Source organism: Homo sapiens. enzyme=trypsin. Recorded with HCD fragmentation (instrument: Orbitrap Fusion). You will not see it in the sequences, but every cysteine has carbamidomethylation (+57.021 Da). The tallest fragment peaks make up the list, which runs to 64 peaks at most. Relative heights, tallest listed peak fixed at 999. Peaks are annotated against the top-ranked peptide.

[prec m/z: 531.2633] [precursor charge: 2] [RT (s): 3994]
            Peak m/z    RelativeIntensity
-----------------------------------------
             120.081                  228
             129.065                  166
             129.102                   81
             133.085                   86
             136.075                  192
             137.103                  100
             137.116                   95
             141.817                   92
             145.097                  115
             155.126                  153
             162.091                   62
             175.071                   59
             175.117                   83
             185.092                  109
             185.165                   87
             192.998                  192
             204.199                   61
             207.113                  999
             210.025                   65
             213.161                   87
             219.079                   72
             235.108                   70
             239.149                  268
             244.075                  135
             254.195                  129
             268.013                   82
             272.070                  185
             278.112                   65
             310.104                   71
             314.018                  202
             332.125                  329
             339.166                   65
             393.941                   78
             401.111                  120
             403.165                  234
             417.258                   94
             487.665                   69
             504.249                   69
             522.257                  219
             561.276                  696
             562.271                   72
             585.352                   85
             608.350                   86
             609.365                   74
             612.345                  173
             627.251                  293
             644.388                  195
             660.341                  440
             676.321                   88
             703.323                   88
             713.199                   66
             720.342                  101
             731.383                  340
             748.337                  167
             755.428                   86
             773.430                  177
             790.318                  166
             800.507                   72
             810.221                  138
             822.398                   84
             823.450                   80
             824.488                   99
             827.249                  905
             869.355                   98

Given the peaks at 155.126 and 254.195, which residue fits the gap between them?
The spacing comes out at 99.069. That corresponds to valine (V), residue mass 99.068.

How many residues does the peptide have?
8 residues.

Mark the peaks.
| m/z | ion |
|---|---|
| 155.126 | y1 |
| 254.195 | y2 |
| 417.258 | y3 |
| 644.388 | y5 |
| 773.430 | y6 |
| 137.116 | y1-18 |
| 755.428 | y6-18 |
| 272.070 | b2-17 |
| 401.111 | b3-17 |
| 627.251 | b5-18 |
| 790.318 | b6-18 |
| 522.257 | parent-18(2+) |
| 136.075 | immonium Y |

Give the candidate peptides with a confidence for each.
QCEINYVK[+8.0142], 99%